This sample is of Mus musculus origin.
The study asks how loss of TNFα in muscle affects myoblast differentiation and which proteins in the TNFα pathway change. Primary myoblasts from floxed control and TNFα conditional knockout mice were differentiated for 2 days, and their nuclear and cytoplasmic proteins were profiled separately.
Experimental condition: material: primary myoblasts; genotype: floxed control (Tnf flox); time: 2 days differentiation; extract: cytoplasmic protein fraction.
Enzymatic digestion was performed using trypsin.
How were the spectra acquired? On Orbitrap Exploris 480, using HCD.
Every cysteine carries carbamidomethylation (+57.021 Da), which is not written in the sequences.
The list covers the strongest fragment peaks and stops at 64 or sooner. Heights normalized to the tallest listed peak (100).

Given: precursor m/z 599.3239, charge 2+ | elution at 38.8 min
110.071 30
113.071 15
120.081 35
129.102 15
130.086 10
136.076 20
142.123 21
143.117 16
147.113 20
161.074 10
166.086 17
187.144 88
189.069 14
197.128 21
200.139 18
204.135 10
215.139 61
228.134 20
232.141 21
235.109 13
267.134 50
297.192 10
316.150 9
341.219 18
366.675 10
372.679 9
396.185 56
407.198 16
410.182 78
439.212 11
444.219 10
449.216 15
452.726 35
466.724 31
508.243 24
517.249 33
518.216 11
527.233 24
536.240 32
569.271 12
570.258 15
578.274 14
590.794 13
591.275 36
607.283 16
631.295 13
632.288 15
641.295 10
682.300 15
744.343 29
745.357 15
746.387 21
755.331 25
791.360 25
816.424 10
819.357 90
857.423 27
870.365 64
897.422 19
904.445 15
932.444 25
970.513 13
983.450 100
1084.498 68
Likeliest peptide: NLLLHYPDGR - 90%
Calculated monoisotopic mass: 1196.6302 Da
Explained intensity: 14%
Cleavages seen: 6 of 9
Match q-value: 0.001
Protein: Isoform 2 of Sarcalumenin (Srl, Q7TQ48-1)
Organism: Mus musculus
Precursor neutral mass: 1196.633 Da
Order not shown by the fragments: N1-L2, P7-D8, G9-R10
Ion assignments:
| m/z | ion |
|---|---|
| 232.141 | y2 |
| 444.219 | y4 |
| 607.283 | y5 |
| 744.343 | y6 |
| 372.679 | y6++ |
| 857.423 | y7 |
| 970.513 | y8 |
| 228.134 | b2 |
| 341.219 | b3 |
| 200.139 | a2 |
| 110.071 | immonium H |
| 136.076 | immonium Y |